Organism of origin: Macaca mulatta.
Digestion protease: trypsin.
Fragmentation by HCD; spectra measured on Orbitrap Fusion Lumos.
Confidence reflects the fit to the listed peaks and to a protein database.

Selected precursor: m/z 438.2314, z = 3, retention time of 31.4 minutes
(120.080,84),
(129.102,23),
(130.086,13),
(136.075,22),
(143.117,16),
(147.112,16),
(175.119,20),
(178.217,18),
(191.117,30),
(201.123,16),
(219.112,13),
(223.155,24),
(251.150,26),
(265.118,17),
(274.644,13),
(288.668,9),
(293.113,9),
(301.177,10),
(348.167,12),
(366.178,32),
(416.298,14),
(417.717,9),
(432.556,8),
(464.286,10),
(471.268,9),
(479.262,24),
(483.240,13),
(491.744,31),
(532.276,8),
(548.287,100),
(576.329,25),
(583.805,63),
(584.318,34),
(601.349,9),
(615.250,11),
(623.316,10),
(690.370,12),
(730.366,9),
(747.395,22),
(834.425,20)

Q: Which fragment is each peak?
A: 129.102 [y1-H2O+], 130.086 [y1-NH3+], 147.112 [y1+], 201.123 [internal-LS], 223.155 [a2+], 251.150 [b2+], 274.644 [b5-H2O++], 288.668 [y4++], 348.167 [b3-H2O+], 366.178 [b3+], 416.298 [y3+], 417.717 [y7++], 432.556 [precursor-NH3+++], 479.262 [b4+], 548.287 [b5-H2O+], 576.329 [y4+], 623.316 [b6+], 690.370 [y5+], 730.366 [y6-NH3+], 747.395 [y6+], 834.425 [y7+]

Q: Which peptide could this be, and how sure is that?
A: HLDLSGNC[Carbamidomethyl]LRK - 0.99

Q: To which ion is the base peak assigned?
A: m/z 548.287 is labelled b5-H2O+, which refers to the first 5 residues (HLDLS), charge 1+ after loss of water.

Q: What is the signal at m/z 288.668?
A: The peak at m/z 288.668 is y4++: the last 4 residues (CLRK), charge 2+.

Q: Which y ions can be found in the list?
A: y1, y3, y4, y5, y6 and y7.

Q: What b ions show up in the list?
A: b2, b3, b4 and b6.